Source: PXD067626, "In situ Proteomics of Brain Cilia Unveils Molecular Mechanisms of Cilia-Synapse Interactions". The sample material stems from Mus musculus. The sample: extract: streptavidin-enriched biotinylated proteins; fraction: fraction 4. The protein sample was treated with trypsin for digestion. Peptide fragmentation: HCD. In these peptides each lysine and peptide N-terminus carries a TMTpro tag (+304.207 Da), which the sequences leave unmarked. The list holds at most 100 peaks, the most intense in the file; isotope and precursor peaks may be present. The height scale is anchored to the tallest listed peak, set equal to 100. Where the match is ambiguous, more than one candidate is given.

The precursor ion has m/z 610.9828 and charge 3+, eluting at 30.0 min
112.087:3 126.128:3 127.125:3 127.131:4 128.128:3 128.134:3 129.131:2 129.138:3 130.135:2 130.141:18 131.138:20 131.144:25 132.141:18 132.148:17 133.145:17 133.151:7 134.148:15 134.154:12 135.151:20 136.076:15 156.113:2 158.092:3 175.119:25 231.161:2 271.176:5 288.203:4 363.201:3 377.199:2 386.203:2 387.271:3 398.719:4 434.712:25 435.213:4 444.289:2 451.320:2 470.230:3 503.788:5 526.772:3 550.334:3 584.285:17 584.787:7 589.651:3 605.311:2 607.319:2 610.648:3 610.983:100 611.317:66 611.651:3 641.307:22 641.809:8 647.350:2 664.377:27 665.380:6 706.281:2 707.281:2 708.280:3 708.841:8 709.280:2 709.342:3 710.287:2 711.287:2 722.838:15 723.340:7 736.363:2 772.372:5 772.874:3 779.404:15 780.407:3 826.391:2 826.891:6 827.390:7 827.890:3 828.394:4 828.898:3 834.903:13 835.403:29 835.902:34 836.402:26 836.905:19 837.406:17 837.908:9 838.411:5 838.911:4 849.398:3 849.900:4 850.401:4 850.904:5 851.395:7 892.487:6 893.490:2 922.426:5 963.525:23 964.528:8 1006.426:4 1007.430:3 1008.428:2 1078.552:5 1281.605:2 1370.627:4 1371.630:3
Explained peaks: 175.119 [y1 +R], 288.203 [y2 +I], 387.271 [y3 +V], 550.334 [y4 +Y], 664.377 [y5 +N], 779.404 [y6 +D], 892.487 [y7 +L], 963.525 [y8 +A], 1078.552 [y9 +D], 1370.627 [y11 +M(diox)E], 231.161 [b1 2+ +R], 377.199 [b3 2+ +M(diox)E], 434.712 [b4 2+ +D], 470.230 [b5 2+ +A], 526.772 [b6 2+ +L], 584.285 [b7 2+ +D], 1281.605 [b8 +N], 641.307 [b8 2+], 722.838 [b9 2+ +Y], 772.372 [b10 2+ +V], 158.092 [y1-NH3], 271.176 [y2-NH3], 647.350 [y5-NH3], 607.319 [b2-NH3], 736.363 [b3-NH3], 851.395 [b4-NH3], 922.426 [b5-NH3], 605.311 [prec-NH3 3+], 610.983 [prec 3+], 112.087 [Imm-R-NH3], 136.076 [Imm-Y], 126.128 [reporter], 127.125 [reporter], 127.131 [reporter], 128.128 [reporter], 128.134 [reporter], 129.131 [reporter], 129.138 [reporter], 130.135 [reporter], 130.141 [reporter], 131.138 [reporter], 131.144 [reporter], 132.141 [reporter], 132.148 [reporter], 133.145 [reporter], 133.151 [reporter], 134.148 [reporter], 134.154 [reporter], 135.151 [reporter], 435.213 [b4 2+ M+1], 584.787 [b7 2+ M+1], 611.317 [prec 3+ M+1], 611.651 [prec 3+ M+2], 641.809 [b8 2+ M+1], 665.380 [y5 M+1], 723.340 [b9 2+ M+1], 772.874 [b10 2+ M+1], 780.407 [y6 M+1], 893.490 [y7 M+1], 964.528 [y8 M+1], 1371.630 [y11 M+1]
Putative IDs:
  RM(diox)EDALDNYVIR - 90%
Modified residues: dioxidation on M2 | Formula: C71[13C]7H128N20[15N]2O26S | Monoisotopic mass: 1829.9266 Da | Backbone bonds with an ion: 10 of 11 | Source protein: Propionyl-CoA carboxylase alpha chain, mitochondrial (Pcca, Q91ZA3) | Position in protein: 461-472 | Taxon: Mus musculus | Neutral mass: 1829.927 Da